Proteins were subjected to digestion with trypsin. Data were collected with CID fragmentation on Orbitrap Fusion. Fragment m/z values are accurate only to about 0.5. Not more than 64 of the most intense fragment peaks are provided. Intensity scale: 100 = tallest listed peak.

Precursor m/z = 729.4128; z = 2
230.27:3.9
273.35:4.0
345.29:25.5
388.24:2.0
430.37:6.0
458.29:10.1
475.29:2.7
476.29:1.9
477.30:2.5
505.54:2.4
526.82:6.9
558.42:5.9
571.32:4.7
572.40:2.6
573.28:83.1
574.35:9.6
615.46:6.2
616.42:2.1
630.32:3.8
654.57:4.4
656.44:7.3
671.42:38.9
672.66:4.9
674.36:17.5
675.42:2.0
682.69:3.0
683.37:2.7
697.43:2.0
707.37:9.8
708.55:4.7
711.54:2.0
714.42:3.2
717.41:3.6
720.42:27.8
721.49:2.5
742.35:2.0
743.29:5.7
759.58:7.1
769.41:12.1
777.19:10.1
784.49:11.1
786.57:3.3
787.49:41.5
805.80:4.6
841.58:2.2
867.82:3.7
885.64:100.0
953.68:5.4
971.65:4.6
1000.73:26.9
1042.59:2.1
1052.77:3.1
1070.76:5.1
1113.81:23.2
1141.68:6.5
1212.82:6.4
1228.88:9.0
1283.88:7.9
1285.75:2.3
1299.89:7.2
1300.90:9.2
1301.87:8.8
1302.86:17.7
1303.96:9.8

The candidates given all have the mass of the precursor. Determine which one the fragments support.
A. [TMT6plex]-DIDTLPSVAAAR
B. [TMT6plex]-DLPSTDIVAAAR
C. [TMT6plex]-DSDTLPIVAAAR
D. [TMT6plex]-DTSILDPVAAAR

A.

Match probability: 0.99
Fragment assignments: 345.29: b1+, 388.24: y4+, 430.37: a2+, 458.29: b2+, 573.28: b3+, 574.35: y6+, 656.44: b4-H2O+, 671.42: y7+, 674.36: b4+, 675.42: b4+ 13C, 720.42: prec-H2O++, 759.58: a5+, 769.41: b5-H2O+, 784.49: y8+, 787.49: b5+, 885.64: y9+, 953.68: b7-H2O+, 971.65: b7+, 1000.73: y10+, 1042.59: a8+, 1052.77: b8-H2O+, 1070.76: b8+, 1113.81: y11+, 1141.68: b9+, 1212.82: b10+, 1283.88: b11+